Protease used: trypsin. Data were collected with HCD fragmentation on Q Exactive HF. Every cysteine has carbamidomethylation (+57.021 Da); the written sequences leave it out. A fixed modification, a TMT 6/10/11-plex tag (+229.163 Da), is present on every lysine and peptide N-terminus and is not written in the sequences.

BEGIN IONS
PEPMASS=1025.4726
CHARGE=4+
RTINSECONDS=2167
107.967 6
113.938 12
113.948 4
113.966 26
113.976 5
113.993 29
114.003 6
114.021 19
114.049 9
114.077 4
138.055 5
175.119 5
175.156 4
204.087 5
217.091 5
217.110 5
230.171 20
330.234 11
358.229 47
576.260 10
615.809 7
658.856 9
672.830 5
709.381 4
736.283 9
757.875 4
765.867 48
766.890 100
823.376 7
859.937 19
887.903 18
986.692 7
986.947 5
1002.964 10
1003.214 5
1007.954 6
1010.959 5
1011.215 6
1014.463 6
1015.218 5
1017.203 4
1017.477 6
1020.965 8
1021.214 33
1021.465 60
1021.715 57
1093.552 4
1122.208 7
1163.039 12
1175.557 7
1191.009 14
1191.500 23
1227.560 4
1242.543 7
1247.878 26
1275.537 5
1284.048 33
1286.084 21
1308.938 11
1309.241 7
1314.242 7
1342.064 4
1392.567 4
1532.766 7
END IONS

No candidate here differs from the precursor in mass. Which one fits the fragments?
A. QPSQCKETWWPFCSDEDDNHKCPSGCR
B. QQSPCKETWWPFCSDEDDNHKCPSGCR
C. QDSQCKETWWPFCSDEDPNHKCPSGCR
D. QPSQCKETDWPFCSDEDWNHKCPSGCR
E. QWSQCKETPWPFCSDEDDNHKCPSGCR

Candidate D. Per candidate, the matched b and y ions number 11 for A, 11 for B, 9 for C, 21 for D and 9 for E.

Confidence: almost certain, 99%
Peak assignments:
ion	m/z
b9++	766.890
parent-NH3++++ iso1	1021.465
parent-NH3++++ iso2	1021.715
y10++	765.867
b1	358.229
y18++	1284.048
parent-NH3++++	1021.214
y26+++	1247.878
tag ion	230.171
b10++	859.937
y12++	887.903
y17++	1191.009
b15++	1163.039
a1	330.234
b26+++	1308.938
y5	576.260
b7++	658.856
y6	736.283
parent-H2O++++	1020.965
y8++	615.809
y11++	823.376
b9	1532.766
y1	175.119
y18-NH3++	1275.537
y9++	672.830
b9-H2O++	757.875
b16++	1227.560
y7	1093.552
b8++	709.381